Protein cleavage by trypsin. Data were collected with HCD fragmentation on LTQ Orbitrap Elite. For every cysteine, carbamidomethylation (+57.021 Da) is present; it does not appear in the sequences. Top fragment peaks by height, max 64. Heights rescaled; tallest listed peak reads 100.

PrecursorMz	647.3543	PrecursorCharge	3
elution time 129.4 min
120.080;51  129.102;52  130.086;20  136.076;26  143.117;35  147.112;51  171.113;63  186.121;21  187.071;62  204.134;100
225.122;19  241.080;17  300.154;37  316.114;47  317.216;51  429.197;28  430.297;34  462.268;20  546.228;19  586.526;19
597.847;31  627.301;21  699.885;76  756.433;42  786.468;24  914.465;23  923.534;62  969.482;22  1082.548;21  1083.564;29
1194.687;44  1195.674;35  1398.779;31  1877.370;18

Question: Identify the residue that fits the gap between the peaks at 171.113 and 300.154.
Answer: Measured gap 129.041 versus residue mass 129.043: a match to glutamate (E).

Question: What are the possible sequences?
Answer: LGEELGFASLHDLQLLGK
Estimated probability: 99%

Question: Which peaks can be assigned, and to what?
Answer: imm(F) (120.080), y1-H2O (129.102), y1-NH3 (130.086), a2 (143.117), y1 (147.112), b2 (171.113), y2-H2O (186.121), int. GE (187.071), y2 (204.134), b3 (300.154), int. GEE (316.114), y3 (317.216), b4 (429.197), y4 (430.297), y8++ (462.268), y11++ (597.847), y13++ (699.885), y14++ (756.433), y7 (786.468), y8 (923.534), y11 (1194.687), y13 (1398.779)

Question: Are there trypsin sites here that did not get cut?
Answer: No.

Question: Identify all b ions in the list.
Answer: b2, b3 and b4.

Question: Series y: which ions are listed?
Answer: y1, y2, y3, y4, y7, y8, y11, y13 and y14.